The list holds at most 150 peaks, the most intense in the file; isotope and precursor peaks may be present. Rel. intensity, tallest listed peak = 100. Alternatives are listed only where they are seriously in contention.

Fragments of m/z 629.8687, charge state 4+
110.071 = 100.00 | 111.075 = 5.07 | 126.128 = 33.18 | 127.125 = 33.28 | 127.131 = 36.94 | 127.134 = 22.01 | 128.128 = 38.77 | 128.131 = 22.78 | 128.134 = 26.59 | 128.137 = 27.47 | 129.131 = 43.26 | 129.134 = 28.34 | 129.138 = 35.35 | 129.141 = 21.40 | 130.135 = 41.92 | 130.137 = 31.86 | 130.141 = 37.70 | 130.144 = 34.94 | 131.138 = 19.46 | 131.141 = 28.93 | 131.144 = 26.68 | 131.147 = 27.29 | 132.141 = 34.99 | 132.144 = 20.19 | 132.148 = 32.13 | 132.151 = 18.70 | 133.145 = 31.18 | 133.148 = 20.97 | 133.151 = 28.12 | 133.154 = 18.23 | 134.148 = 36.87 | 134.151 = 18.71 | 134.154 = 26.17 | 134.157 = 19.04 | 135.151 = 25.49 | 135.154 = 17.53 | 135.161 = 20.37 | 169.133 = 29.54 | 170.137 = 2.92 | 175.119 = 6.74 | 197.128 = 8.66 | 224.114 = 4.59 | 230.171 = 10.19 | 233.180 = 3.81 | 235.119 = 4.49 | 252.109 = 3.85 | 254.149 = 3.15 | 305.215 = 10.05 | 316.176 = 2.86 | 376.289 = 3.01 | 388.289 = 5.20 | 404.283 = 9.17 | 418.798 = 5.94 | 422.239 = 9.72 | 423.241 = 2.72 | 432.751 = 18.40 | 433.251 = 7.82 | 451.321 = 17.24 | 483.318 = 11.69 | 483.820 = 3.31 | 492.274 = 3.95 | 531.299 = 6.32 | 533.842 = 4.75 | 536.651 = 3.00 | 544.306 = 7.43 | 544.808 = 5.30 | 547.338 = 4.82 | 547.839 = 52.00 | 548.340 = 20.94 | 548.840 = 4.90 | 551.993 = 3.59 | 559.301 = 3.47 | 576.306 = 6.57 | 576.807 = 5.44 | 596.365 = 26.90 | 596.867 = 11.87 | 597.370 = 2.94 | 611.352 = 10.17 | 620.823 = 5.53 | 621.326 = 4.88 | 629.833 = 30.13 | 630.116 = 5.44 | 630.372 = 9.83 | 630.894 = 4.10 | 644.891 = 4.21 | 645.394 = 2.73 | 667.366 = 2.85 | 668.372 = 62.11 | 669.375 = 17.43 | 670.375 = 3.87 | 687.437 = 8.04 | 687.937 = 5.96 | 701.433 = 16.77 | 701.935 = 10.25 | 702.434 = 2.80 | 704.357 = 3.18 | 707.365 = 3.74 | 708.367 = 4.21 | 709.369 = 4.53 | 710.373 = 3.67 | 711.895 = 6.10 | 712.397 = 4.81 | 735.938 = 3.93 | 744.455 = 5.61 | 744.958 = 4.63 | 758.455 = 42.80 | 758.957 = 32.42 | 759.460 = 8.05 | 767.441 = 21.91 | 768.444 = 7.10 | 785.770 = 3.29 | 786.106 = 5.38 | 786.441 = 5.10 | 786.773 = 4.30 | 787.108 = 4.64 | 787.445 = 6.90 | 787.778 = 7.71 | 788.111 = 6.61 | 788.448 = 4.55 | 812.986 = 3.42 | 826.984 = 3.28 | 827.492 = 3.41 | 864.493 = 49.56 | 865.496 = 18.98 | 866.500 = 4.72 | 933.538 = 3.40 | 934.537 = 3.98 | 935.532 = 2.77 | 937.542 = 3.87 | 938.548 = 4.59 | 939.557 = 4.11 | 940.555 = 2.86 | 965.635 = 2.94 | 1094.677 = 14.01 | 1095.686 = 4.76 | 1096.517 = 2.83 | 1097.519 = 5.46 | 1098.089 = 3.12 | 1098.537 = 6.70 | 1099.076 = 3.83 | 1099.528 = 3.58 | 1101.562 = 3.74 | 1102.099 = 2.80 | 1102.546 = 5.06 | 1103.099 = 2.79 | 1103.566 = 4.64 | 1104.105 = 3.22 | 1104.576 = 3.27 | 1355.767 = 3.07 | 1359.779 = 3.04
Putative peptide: (+304.21)-VK(+304.21)EEPPINHPVGC(+57.02)K(+304.21) (0.99)
Mods: a TMTpro tag on the N-terminus, a TMTpro tag on K2, carbamidomethylation on C13 and a TMTpro tag on K14 | Molecular formula: C94[13C]21H189N23[15N]6O30S | Calculated mass: 2515.4403 Da | Matched intensity: 84% | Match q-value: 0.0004 | Organism: Homo sapiens | Precursor neutral mass: 2515.446 Da
Marked peaks: 110.07 [immonium H] | 111.08 [immonium H M+1] | 126.13 [reporter ion] | 127.13 [reporter ion] | 127.13 [reporter ion] | 127.13 [reporter ion] | 128.13 [reporter ion] | 128.13 [reporter ion] | 128.13 [reporter ion] | 128.14 [reporter ion] | 129.13 [reporter ion] | 129.13 [reporter ion] | 129.14 [reporter ion] | 129.14 [reporter ion] | 130.14 [reporter ion] | 130.14 [reporter ion] | 130.14 [reporter ion] | 130.14 [reporter ion] | 131.14 [reporter ion] | 131.14 [reporter ion] | 131.14 [reporter ion] | 131.15 [reporter ion] | 132.14 [reporter ion] | 132.14 [reporter ion] | 132.15 [reporter ion] | 132.15 [reporter ion] | 133.15 [reporter ion] | 133.15 [reporter ion] | 133.15 [reporter ion] | 133.15 [reporter ion] | 134.15 [reporter ion] | 134.15 [reporter ion] | 134.15 [reporter ion] | 134.16 [reporter ion] | 135.15 [reporter ion] | 135.15 [reporter ion] | 135.16 [reporter ion] | 169.13 [internal PV-CO] | 170.14 [internal PV-CO M+1] | 197.13 [internal PV] | 224.11 [internal NH-CO] | 235.12 [internal HP] | 252.11 [internal NH] | 254.15 [internal PVG] | 305.22 [cleaved tag] | 376.29 [a1] | 404.28 [b1] | 418.80 [b2^2] | 422.24 [internal PPIN] | 423.24 [internal PPIN M+1] | 432.75 [y5^2] | 433.25 [y5^2 M+1] | 451.32 [y1] | 483.32 [b3^2] | 483.82 [b3^2 M+1] | 547.84 [b4^2] | 548.34 [b4^2 M+1] | 548.84 [b4^2 M+2] | 559.30 [internal PPINH] | 596.37 [b5^2] | 596.87 [b5^2 M+1] | 597.37 [b5^2 M+2] | 611.35 [y2] | 644.89 [b6^2] | 645.39 [b6^2 M+1] | 668.37 [y3] | 669.38 [y3 M+1] | 670.38 [y3 M+2] | 701.43 [b7^2] | 701.94 [b7^2 M+1] | 702.43 [b7^2 M+2] | 711.90 [y10^2] | 712.40 [y10^2 M+1] | 758.46 [b8^2] | 758.96 [b8^2 M+1] | 759.46 [b8^2 M+2] | 767.44 [y4] | 768.44 [y4 M+1] | 788.45 [internal K(+304.21)EEP] | 826.98 [b9^2] | 827.49 [b9^2 M+1] | 864.49 [y5] | 865.50 [y5 M+1] | 866.50 [y5 M+2] | 965.64 [b3] | 1094.68 [b4] | 1095.69 [b4 M+1]

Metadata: Sampled organism(s): Homo sapiens. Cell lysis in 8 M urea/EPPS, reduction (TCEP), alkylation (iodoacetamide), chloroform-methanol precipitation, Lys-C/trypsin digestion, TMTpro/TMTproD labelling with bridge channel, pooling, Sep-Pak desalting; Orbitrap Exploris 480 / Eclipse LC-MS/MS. Sample details: material: cells. Proteolytic enzyme: trypsin. Fragmentation used: HCD.